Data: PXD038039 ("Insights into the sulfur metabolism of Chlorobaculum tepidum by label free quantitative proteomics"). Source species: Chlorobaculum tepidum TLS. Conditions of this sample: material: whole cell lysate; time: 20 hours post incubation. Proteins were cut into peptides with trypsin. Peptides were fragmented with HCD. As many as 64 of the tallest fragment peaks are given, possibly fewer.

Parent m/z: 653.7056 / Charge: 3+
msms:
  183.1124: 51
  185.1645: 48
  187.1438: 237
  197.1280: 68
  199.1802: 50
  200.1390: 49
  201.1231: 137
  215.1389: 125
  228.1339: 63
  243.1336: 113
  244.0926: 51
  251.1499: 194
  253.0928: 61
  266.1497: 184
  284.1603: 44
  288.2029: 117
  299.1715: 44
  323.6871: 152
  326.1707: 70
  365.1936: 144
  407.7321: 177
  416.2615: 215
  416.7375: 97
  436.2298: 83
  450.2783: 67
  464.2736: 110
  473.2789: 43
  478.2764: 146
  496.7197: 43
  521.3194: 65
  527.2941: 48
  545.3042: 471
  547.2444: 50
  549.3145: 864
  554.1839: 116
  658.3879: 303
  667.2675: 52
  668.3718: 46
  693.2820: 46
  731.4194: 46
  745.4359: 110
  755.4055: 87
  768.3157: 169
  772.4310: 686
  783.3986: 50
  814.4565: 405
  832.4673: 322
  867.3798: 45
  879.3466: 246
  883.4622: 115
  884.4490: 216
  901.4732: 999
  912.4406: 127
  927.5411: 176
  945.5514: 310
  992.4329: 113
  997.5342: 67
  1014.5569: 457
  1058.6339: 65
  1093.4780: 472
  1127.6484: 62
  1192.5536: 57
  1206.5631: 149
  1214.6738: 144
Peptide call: IHNLAPVSLLENLEQLR
Confidence: secure, 99%
Formula: C87H147N25O26
Calculated monoisotopic mass: 1958.0949 Da
Precursor mass error: +0.0 ppm
Cleavages seen: 14 of 16
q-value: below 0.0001
Protein match: Internalin-related protein (CT0836, Q8KE54)
Position in protein: 159-175
Protein's organism: Chlorobaculum tepidum
Order not shown by the fragments: I1-H2, L16-R17
Marked peaks:
- y(2), 288.2029
- y(3), 416.2615
- y(4), 545.3042
- y(5), 658.3879
- y(6), 772.4310
- y(7), 901.4732
- y(8), 1014.5569
- y(9), 1127.6484
- y(10), 1214.6738
- b(2), 251.1499
- b(3), 365.1936
- b(4), 478.2764
- b(5), 549.3145
- b(6)^2, 323.6871
- b(7), 745.4359
- b(8), 832.4673
- b(8)^2, 416.7375
- b(9), 945.5514
- b(9)^2, 473.2789
- b(10), 1058.6339
- y(4)-18, 527.2941
- y(6)-17, 755.4055
- y(7)-18, 883.4622
- y(7)-17, 884.4490
- y(8)-17, 997.5342
- b(8)-18, 814.4565
- b(8)-18^2, 407.7321
- b(9)-18, 927.5411
- b(9)-18^2, 464.2736
- a(5), 521.3194
- internal-SL-18, 183.1124
- internal-PV, 197.1280
- internal-NL-28, 200.1390
- internal-SL, 201.1231
- internal-LE-28, 215.1389
- internal-NL, 228.1339
- internal-LE, 243.1336
- internal-EN, 244.0926
- internal-PVS-18, 266.1497
- internal-PVS, 284.1603
- internal-NLA, 299.1715
- internal-HNLA, 436.2298